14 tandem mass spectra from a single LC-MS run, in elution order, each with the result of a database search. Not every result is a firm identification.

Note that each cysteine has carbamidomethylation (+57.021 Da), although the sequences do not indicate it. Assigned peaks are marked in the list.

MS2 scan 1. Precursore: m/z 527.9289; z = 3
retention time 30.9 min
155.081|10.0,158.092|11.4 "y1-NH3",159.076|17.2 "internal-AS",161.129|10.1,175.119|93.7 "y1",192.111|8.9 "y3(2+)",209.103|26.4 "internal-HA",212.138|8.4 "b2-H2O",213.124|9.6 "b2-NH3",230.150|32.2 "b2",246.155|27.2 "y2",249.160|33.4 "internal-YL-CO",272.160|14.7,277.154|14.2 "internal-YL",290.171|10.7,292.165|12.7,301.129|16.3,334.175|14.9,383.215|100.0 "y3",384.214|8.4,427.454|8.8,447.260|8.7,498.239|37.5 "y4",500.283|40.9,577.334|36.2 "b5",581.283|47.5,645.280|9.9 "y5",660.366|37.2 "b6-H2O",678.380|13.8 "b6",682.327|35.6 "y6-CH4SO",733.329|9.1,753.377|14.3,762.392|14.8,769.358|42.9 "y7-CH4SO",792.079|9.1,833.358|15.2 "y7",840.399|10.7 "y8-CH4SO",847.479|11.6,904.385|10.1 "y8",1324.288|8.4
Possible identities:
#1 SK(+14.02)YLATASTM(+15.99)DHAR (prob. 90%)
Monoisotopic mass: 1580.7617 Da | Mass error: +2.0 ppm | Matched intensity: 70% | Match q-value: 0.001

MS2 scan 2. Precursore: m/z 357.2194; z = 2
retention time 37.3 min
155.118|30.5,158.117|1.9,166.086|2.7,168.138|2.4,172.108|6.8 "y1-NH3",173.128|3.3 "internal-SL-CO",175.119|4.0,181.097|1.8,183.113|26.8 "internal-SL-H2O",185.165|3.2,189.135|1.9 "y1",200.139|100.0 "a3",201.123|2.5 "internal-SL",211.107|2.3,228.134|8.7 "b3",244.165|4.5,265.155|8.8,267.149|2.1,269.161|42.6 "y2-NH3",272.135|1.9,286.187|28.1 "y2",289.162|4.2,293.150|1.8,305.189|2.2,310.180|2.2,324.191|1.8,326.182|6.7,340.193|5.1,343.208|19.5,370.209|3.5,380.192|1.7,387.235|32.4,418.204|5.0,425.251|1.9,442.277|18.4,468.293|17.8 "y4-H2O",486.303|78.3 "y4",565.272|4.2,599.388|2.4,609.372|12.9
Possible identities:
#1 GLGSLPR(+14.02) (prob. 65%)
#2 GGLSLPR(+14.02) (prob. 10%)
These differ by one swap of neighbours.

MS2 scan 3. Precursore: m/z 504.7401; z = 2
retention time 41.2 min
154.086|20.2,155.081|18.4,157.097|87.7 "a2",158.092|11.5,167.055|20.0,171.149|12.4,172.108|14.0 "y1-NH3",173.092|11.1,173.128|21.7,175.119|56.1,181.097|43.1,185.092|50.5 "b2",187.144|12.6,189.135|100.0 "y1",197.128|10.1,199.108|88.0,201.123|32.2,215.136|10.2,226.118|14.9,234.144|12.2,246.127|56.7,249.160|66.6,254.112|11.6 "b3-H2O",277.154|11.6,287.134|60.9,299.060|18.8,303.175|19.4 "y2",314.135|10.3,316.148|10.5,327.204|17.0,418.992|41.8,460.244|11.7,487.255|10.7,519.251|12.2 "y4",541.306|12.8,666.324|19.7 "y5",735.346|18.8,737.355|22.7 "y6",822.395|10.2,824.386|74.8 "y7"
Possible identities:
#1 SPSAFSENR(+14.02) (prob. 70%)
#2 SPSAFSE(+14.02)NR (prob. 20%)
Positional isomers that this scan does not fully resolve.

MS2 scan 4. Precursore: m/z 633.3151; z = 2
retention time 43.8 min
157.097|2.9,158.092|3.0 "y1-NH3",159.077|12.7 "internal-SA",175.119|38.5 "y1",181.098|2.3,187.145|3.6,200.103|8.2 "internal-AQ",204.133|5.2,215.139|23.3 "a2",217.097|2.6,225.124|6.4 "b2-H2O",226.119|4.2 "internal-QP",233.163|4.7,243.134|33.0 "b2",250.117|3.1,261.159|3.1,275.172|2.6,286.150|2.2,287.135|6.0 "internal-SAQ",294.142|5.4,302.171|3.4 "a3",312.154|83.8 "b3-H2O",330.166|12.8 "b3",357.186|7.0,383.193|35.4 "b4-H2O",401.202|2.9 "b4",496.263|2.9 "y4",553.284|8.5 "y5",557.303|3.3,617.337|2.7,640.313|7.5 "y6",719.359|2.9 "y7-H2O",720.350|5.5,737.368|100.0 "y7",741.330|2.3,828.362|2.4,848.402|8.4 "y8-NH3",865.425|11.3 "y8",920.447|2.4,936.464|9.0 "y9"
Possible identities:
#1 (+27.99)-TISAQPSGPSHR (prob. 90%)
Monoisotopic mass: 1264.6160 Da | Mass error: -0.3 ppm | Matched intensity: 87% | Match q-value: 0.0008

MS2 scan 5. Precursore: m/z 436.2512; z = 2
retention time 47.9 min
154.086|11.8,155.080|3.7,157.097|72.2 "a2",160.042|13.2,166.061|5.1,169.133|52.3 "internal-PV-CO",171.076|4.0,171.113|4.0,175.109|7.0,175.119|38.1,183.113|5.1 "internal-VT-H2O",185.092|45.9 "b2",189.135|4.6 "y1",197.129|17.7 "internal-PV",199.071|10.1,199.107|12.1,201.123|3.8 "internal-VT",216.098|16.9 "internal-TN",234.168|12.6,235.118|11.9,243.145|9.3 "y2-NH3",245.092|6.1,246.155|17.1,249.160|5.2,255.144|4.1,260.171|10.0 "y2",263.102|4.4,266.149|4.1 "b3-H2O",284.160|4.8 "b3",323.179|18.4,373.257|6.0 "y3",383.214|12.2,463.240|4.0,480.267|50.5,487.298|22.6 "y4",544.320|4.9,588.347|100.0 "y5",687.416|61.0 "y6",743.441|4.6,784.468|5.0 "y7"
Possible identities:
#1 SPVTNIAR(+14.02) (prob. 85%)
Monoisotopic mass: 870.4923 Da | Mass error: -5.1 ppm | Matched intensity: 62% | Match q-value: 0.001

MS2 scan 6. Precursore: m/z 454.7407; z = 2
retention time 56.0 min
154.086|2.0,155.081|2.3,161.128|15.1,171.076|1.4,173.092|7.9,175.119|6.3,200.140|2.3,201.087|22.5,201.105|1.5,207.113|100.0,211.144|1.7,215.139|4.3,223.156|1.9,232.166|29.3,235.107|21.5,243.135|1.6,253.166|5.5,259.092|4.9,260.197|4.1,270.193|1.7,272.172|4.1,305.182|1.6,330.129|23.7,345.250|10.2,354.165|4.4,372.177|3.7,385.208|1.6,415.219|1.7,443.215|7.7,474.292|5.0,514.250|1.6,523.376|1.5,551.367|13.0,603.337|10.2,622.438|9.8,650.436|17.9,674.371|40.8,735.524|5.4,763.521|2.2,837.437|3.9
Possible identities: not identified

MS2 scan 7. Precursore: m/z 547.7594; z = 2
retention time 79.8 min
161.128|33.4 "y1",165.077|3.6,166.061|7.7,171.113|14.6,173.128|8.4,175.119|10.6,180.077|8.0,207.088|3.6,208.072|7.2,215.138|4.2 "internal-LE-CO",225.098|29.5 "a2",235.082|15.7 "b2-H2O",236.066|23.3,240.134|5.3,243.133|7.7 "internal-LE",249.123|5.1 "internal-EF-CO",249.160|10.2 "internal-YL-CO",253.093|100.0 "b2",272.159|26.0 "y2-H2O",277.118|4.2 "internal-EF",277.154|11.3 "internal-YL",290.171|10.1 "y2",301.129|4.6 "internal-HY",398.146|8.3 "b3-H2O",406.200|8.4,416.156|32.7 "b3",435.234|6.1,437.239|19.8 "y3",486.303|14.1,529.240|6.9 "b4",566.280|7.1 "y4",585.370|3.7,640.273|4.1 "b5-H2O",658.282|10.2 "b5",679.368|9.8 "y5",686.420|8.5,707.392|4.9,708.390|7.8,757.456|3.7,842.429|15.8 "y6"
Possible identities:
#1 DHYLEFEK(+14.02) (prob. 50%)
#2 DHYLEFE(+14.02)K (prob. 40%)
Positional isomers that this scan does not fully resolve.

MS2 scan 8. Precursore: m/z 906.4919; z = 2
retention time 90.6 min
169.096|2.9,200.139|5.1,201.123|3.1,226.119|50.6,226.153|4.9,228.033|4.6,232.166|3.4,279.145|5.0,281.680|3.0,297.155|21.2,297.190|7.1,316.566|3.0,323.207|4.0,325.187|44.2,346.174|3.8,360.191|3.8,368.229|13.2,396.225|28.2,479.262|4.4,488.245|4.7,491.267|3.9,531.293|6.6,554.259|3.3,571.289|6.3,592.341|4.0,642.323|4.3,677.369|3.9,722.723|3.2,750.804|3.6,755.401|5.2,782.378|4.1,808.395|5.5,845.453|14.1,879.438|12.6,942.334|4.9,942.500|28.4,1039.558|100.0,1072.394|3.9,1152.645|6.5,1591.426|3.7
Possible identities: no peptide assigned

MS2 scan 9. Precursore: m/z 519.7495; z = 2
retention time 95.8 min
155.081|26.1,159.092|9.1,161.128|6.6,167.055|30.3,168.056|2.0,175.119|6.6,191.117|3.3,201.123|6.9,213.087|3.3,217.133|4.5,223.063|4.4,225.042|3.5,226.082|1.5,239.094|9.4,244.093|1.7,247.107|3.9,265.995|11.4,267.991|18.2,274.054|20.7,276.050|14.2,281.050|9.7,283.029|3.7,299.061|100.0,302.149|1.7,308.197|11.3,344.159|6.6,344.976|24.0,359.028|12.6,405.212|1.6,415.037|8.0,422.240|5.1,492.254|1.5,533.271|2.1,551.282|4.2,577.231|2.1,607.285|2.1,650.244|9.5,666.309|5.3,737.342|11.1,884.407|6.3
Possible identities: no peptide assigned

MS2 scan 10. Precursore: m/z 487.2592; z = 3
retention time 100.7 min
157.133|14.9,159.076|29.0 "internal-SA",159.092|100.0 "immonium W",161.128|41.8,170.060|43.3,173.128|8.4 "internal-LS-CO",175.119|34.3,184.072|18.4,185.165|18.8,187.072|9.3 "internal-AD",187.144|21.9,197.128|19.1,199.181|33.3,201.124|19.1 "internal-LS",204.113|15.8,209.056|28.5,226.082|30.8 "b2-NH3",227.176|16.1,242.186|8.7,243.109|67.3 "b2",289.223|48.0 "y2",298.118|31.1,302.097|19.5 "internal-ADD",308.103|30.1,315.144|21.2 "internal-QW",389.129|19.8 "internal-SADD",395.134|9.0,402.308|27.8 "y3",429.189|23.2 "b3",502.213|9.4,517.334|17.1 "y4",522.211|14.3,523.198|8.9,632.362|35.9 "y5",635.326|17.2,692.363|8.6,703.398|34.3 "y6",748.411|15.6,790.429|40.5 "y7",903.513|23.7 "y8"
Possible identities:
#1 NQWQLSADDLK(+14.02)K (prob. 60%)
#2 NQWQLSADDLKK(+14.02) (prob. 25%)
Positional isomers that this scan does not fully resolve.

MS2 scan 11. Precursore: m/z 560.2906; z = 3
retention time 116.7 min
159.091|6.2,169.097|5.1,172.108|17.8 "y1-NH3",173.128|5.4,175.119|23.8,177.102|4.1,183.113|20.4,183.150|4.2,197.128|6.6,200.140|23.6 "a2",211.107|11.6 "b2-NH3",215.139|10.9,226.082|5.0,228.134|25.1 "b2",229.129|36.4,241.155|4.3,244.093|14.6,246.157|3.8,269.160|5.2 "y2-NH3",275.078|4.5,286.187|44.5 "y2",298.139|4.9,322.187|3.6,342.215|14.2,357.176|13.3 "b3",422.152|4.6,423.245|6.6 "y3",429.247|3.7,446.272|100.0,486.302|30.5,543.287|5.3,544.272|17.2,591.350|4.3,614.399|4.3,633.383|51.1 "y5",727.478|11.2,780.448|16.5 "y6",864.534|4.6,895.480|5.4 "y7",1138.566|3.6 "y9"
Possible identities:
#1 LNELADQDFPLHPR(+14.02) (prob. 80%)

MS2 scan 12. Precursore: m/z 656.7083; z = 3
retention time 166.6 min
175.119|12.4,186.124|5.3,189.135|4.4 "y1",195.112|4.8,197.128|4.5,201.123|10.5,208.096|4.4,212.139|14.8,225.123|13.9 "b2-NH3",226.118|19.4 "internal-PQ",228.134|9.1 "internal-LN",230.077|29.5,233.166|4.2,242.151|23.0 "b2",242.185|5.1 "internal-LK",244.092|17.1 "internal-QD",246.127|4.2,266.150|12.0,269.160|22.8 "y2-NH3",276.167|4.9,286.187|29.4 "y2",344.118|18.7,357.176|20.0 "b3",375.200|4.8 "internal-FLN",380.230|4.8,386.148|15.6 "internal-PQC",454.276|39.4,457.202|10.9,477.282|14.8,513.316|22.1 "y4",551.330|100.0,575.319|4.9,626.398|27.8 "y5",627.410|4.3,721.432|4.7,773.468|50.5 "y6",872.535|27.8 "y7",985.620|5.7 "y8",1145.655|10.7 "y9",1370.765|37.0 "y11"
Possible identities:
#1 IQDLKPQCIVFLNIPR(+14.02) (prob. 90%)
Monoisotopic mass: 1967.1026 Da | Mass error: +0.2 ppm | Matched intensity: 54% | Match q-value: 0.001

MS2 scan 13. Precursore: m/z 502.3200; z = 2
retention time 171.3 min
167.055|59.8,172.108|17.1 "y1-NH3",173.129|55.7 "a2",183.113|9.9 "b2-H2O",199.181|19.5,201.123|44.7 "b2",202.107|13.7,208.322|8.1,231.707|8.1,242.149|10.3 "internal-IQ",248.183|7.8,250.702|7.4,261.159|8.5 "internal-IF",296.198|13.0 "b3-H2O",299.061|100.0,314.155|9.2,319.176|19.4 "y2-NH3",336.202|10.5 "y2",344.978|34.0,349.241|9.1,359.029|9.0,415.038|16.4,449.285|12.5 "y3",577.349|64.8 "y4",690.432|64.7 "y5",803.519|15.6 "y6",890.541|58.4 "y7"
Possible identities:
#1 ISLIQIFR(+14.02) (prob. 90%)
Monoisotopic mass: 1002.6226 Da | Mass error: +2.8 ppm | Matched intensity: 57% | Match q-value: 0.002

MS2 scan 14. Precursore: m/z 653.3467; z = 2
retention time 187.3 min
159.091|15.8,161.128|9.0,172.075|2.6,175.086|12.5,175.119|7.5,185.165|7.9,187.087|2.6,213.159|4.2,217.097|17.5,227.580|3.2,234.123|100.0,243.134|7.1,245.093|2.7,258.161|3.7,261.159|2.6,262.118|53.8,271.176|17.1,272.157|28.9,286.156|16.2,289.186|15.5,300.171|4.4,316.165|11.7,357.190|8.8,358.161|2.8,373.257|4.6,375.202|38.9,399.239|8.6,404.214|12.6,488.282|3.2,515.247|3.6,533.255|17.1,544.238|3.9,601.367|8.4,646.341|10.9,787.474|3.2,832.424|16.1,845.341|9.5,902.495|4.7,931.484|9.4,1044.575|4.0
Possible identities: no confident match

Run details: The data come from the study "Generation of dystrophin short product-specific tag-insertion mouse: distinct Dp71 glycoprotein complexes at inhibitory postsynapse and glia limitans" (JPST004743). Derived from Mus musculus. The digesting enzyme was trypsin. For these measurements the instrument was Q Exactive and fragmentation was done by HCD.